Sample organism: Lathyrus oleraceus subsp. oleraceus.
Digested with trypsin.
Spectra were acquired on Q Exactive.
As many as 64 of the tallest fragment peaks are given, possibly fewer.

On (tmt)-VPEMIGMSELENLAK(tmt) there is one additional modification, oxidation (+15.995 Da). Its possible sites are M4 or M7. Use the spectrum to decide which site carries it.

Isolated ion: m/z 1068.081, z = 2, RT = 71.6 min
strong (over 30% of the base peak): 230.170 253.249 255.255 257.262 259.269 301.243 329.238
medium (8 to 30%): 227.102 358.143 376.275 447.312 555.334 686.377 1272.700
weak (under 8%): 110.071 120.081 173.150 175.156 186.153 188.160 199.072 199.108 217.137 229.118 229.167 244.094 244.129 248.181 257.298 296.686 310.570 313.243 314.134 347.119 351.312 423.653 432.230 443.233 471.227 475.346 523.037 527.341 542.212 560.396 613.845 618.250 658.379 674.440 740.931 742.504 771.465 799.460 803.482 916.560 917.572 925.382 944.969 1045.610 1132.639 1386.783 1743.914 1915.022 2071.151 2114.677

M7, not M4, is consistent with b4 at 686.377 and b5 at 799.460. The modification is placed on M7, which gives (tmt)-VPEMIGM(ox)SELENLAK(tmt).

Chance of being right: 0.99
Fragment assignments:
y1 376.275
y2 447.312
y3 560.396
y4 674.440
y5 803.482
y6 916.560
y7 1045.610
y8 1132.639
b1 329.238
b3 555.334
b4 686.377
b5 799.460
y10-CH4SO 1272.700
a1 301.243
a3 527.341
a4 658.379
a5 771.465
int PEM 358.143
int PEMI 471.227
whole tag 230.170